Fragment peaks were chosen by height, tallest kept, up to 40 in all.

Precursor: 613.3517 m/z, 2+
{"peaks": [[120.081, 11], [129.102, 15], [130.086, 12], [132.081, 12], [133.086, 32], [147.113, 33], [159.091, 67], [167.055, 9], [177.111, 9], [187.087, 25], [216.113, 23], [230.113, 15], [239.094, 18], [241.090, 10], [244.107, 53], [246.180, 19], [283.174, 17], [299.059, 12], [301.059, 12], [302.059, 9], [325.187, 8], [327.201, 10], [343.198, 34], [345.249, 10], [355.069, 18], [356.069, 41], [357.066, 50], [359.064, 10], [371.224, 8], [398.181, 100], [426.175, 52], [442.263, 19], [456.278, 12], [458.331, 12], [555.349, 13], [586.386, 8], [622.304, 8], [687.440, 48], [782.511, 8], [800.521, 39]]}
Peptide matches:
1. (-17.03)-QAGWLTQLVVK (confidence 99%)
Error: +1.8 ppm | Matched intensity: 54% | Observed mass: 1224.689 Da
Ions assigned: 147.11 (y1); 246.18 (y2); 345.25 (y3); 458.33 (y4); 586.39 (y5); 687.44 (y6); 800.52 (y7); 426.18 (b4); 129.10 (y1-H2O); 130.09 (y1-NH3); 782.51 (y7-H2O); 398.18 (a4); 325.19 (LTQ-H2O internal); 343.20 (LTQ internal); 442.26 (TQLV internal); 456.28 (LTQL internal); 159.09 (imm(W))

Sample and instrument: Protease for the digest: trypsin. The mass spectrometer used was Q Exactive, with HCD as the fragmentation method.